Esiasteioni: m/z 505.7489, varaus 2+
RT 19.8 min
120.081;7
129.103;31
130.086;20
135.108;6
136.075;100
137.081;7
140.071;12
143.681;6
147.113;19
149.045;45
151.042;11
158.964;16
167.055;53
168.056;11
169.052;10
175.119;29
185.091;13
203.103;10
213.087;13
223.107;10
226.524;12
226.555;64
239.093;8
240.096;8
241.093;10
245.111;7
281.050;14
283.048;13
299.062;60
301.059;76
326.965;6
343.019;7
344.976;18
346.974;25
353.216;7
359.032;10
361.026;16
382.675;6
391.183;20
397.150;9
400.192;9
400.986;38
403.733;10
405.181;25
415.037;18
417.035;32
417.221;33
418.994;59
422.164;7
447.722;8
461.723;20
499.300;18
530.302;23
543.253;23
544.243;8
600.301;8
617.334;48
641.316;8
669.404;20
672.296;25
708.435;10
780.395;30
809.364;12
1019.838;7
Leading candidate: ETYSINQR
Est. probability: 99%
Not ruled out: n/a
Molecular formula: C42H67N13O16
Calculated monoisotopic mass: 1009.4829 Da
Error: +0.4 ppm
Bond coverage: 5 of 7
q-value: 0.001
Observed mass: 1009.483 Da
Residues whose order the peaks leave open: E1-T2, N6-Q7
Assignments:
- Y immonium, 136.075
- y1, 175.119
- a2, 203.103
- b2-18, 213.087
- y3-17, 400.192
- y3, 417.221
- y4, 530.302
- y5-17, 600.301
- y5, 617.334
- y6, 780.395

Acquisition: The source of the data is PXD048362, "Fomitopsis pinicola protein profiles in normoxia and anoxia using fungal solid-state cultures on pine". Biological source: Fomitopsis pinicola. Enzyme: trypsin. Recorded on Orbitrap Exploris 480.